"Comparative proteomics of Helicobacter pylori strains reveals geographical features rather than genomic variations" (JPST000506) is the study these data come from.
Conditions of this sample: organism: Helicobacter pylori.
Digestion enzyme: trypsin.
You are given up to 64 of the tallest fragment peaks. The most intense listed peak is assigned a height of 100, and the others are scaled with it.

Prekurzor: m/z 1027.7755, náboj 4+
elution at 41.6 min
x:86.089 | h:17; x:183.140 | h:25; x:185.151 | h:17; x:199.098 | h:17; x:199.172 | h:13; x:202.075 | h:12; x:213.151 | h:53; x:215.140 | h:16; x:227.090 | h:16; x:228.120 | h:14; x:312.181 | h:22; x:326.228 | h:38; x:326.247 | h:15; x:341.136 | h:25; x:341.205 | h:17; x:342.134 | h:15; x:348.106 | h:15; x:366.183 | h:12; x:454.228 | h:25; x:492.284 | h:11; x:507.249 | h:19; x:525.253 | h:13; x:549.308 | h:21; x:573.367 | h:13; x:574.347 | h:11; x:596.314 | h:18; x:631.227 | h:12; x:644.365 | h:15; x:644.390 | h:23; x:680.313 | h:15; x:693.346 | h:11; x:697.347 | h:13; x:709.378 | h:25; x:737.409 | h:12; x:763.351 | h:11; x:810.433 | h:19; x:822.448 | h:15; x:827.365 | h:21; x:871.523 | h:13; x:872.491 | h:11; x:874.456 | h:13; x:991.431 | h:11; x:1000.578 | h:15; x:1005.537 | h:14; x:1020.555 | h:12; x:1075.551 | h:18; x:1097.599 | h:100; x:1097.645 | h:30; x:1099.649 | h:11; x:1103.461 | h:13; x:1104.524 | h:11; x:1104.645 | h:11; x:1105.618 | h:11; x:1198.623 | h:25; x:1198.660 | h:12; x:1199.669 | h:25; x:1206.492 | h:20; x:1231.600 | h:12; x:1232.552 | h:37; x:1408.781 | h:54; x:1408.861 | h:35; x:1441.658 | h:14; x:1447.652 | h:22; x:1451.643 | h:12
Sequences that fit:
1) VILINSNPATVMTDPEFSHQTYIQPITPENIAAIIEK (60%)
Annotation:
  326.247 b3
  454.228 int PENI
  492.284 y9-NH3++
  549.308 y10++
  573.367 y5
  644.390 y6
  737.409 b7-NH3
  871.523 y8
  1000.578 y9
  1097.599 y10
  1104.645 b11-H2O
  1105.618 b11-NH3
  1198.623 y21-NH3++
  1198.660 y11
  1408.781 y13